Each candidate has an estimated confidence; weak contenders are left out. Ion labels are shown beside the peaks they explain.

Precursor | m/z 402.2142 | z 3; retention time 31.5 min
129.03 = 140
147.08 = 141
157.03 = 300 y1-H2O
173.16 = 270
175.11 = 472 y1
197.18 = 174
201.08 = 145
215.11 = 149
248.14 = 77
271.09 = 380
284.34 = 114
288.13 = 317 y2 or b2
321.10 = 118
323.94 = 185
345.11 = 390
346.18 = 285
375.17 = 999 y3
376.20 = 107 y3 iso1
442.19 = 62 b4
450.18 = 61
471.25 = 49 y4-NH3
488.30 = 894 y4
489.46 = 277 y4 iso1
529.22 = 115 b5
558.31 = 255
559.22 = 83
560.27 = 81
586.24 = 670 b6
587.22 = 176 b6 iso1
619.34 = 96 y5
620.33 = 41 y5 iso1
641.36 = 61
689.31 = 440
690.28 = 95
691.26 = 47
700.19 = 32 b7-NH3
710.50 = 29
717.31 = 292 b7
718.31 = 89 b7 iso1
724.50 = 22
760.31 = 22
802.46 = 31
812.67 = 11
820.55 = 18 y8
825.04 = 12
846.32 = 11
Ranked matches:
#1 MRPGSGMLSIR	0.99
Calculated mass: 1203.6216 Da; Mass error: -0.7 ppm; Protein match: Vacuolar protein sorting 13D (Vps13d, B1ART2); Taxon: Mus musculus; Precursor neutral mass: 1203.621 Da; Order taken from the database: M1-P3, S9-I10

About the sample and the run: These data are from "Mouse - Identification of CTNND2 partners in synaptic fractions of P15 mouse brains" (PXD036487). Sample: Mus musculus. The sample: strain: Swiss; material: brain synaptic membrane fraction; time: postnatal day 15. Digestion: trypsin. Data were collected with HCD fragmentation on Orbitrap Fusion. Fragment m/z values are accurate only to about 0.5.